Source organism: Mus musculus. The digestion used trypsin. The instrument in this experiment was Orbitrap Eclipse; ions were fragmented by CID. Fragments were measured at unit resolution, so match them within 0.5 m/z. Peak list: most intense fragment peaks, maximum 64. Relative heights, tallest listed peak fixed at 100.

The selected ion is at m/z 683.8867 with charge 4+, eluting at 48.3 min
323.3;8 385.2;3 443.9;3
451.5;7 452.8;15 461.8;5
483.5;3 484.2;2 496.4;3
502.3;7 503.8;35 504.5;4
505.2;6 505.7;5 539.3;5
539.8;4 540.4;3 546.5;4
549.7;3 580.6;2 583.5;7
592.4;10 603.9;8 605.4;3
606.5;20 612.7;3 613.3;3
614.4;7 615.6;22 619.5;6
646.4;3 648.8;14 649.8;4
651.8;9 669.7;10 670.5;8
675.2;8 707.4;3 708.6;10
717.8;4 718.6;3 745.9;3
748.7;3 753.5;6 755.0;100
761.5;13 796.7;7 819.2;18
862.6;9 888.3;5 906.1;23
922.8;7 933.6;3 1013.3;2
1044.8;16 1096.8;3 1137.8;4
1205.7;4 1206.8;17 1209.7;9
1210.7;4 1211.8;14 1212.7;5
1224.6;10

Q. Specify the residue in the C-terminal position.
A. It is lysine (K).

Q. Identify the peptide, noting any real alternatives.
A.
1. (ac)-SESGSK(tmtpro)SSQPLASK(tmtpro)QEK(tmtpro) | high

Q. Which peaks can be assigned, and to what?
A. 451.5 -> y1, 580.6 -> y2, 708.6 -> y3, 755.0 -> y8++, 503.8 -> y8+++, 819.2 -> y9++, 862.6 -> y10++, 906.1 -> y11++, 922.8 -> b6, 1096.8 -> b8, 1224.6 -> b9, 753.5 -> b12++, 1013.3 -> b14++, 761.5 -> b16+++, 1209.7 -> y5-H2O, 1206.8 -> b9-H2O, 603.9 -> b9-H2O++, 1210.7 -> y5-H2O 13C

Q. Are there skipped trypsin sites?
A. Missed after K6 and K14; count 2.

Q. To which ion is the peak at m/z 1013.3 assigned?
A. At m/z 1013.3: b14++, corresponding to the first 14 residues (SESGSKSSQPLASK), charge 2+.

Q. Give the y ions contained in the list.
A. y1, y2, y3, y8, y9, y10 and y11.